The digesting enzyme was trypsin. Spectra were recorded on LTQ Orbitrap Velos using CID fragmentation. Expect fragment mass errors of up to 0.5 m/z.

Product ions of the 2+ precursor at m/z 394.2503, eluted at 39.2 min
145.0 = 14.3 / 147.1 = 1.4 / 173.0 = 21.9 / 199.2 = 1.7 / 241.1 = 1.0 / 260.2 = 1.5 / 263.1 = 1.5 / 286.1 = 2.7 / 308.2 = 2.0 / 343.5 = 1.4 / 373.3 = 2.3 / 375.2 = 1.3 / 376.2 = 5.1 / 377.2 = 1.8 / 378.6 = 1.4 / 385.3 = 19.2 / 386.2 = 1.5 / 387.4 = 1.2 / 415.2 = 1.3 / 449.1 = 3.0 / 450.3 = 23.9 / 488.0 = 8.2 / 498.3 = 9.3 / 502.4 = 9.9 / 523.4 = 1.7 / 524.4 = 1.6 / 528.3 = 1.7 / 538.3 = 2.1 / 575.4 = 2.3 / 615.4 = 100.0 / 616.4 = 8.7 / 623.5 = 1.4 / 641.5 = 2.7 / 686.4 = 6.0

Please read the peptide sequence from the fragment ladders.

A precursor at m/z 394.2503 with charge 2+ means a neutral mass of 786.486 Da.

y series, read from the C-terminus, beginning at water plus a proton (19.018):
y 373.3: +354.3 = an unassigned stretch
y 502.4: +129.1 = E
y 615.4: +113.0 = L/I
y 686.4: +71.0 = A
The last y ion falls 101.1 short of MH+, which corresponds to T

Starting from a proton (1.007), the b series reads from the N-terminus:
b2 173.0: +172.0 = possibly A + T, or D + G (order not shown)
b3 286.1: +113.1 = L/I
b4 415.2: +129.1 = E
b6 641.5: +226.3 = possibly E + P, or L/I + L/I (order not shown)
Remaining mass between the last b ion and MH+ - H2O: 128.0 = K/Q

Sequence with mass gaps: TALE(226.3 Da)(K/Q). L stands for leucine or isoleucine, which have the same mass.

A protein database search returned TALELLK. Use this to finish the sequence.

LL accounts for the 226.3 gap (calc. 226.168).
Peptide mass: 786.485 Da (calculated).

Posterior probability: 99%
Interpreted peaks:
  145.0 a2
  173.0 b2
  286.1 b3
  373.3 y3
  385.3 precursor-H2O²⁺
  415.2 b4
  502.4 y4
  615.4 y5
  616.4 y5+i
  641.5 b6
  686.4 y6